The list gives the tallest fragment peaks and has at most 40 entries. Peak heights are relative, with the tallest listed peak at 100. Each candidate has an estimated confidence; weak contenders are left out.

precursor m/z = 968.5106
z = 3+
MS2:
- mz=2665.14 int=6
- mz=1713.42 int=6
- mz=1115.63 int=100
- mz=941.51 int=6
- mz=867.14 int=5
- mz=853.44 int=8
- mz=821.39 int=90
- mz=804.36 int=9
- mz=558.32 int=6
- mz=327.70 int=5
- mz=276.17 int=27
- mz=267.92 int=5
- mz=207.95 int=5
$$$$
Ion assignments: 558.32 -> y11++ | 1115.63 -> b10
Proposed sequence: VIFGPELVM[Oxidation]LGPDEQFTQLSISGGKPK [0.60]; alternatively none of these [0.40]

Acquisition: The analysed material came from Nematostella vectensis. Proteins were proteolysed with trypsin. Which instrument? Q Exactive. Fragment peaks have been charge-reduced to 1+ wherever their charge could be determined.